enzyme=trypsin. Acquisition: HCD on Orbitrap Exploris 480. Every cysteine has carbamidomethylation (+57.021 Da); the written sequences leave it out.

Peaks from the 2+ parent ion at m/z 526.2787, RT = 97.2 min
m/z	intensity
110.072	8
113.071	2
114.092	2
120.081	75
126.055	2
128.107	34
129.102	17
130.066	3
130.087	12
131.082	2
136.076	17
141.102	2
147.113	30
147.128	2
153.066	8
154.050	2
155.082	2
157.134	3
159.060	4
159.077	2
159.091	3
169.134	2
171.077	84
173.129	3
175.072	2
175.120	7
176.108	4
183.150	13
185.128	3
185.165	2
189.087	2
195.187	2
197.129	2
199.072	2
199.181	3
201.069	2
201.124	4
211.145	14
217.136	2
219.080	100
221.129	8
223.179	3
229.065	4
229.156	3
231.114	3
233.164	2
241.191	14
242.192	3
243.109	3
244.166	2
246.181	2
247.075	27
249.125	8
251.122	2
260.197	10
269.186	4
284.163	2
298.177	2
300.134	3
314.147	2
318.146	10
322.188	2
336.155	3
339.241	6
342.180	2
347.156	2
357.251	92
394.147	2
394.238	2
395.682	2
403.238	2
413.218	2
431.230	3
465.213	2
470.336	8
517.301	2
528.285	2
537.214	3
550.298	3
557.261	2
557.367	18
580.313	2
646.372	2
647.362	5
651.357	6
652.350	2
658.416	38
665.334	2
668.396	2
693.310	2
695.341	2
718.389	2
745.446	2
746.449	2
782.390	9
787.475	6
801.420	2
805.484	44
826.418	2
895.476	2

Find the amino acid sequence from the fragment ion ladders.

A neutral mass of 1050.543 Da follows from the precursor at m/z 526.2787 with charge 2+.

y ladder (C-terminus first), start = water + proton (19.018):
y1 147.113: +128.095 = K
y2 260.197: +113.084 = L/I
y3 357.251: +97.054 = P
y4 470.336: +113.085 = L/I
y5 557.367: +87.031 = S
y6 658.416: +101.049 = T
y7 805.484: +147.068 = F
Last y ion to whole peptide (MH+): 246.07 = a gap that fits D + M (order open)

We read the b series from the N-terminus, starting from a proton (1.007):
b2 247.075: +246.068 = a gap that fits D + M (order open)
b3 394.147: +147.072 = F

Putting the steps together: [246.068 Da]FTSLPLK. This is not a full sequence. L stands for leucine or isoleucine, which have the same mass.

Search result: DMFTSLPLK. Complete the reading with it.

DM weighs 246.067, for the gap of 246.068.
The whole peptide comes to 1050.542 Da, against 1050.543 measured.

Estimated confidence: 0.99
Assignments: 120.081: imm. F; 129.102: y1-H2O; 130.087: y1-NH3; 147.113: y1; 171.077: int TS-H2O; 173.129: int SL-CO; 183.150: int LP-CO; 189.087: int TS; 201.124: int SL; 211.145: int LP; 219.080: a2; 221.129: int FT-CO; 229.065: b2-H2O; 231.114: int FT-H2O; 247.075: b2; 249.125: int FT; 260.197: y2; 298.177: int SLP; 318.146: int FTS-H2O; 336.155: int FTS; 339.241: y3-H2O; 357.251: y3; 394.147: b3; 394.238: y7-H2O^2; 470.336: y4; 557.367: y5; 658.416: y6; 787.475: y7-H2O; 805.484: y7